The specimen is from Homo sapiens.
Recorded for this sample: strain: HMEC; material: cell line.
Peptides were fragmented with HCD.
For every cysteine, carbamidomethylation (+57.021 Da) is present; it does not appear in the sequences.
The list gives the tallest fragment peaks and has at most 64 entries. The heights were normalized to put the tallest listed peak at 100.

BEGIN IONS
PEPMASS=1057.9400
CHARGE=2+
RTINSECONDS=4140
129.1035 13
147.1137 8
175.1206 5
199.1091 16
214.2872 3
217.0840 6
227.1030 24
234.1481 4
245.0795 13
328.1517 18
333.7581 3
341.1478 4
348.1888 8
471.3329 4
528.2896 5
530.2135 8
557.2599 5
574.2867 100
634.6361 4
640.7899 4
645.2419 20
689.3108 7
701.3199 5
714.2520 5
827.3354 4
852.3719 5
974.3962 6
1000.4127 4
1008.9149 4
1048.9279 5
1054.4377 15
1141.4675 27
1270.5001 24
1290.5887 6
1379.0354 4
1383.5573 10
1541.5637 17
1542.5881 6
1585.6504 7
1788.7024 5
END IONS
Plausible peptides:
1) PETSDDSLESSDYDPENSK [99%]
PTMs: none
Mass error: +9.8 ppm
Matched intensity: 81%
Backbone bonds with an ion: 13 of 18
Labelled peaks:
| m/z | ion |
|---|---|
| 574.2867 | y5 |
| 1141.4675 | y10 |
| 227.1030 | b2 |
| 1270.5001 | y11 |
| 645.2419 | b6 |
| 328.1517 | b3 |
| 1541.5637 | b14 |
| 199.1091 | a2 |
| 1054.4377 | y9 |
| 129.1035 | y1-H2O |
| 147.1137 | y1 |
| 348.1888 | y3 |
| 530.2135 | b5 |
| 1585.6504 | y14 |
| 689.3108 | y6 |
| 217.0840 | internal ES |
| 974.3962 | b9 |
| 852.3719 | y7 |
| 557.2599 | y5-NH3 |
| 714.2520 | b7-H2O |
| 1048.9279 | p-H2O++ |
| 1000.4127 | y18-H2O++ |
| 234.1481 | y2 |
| 341.1478 | internal PEN |
| 827.3354 | b8-H2O |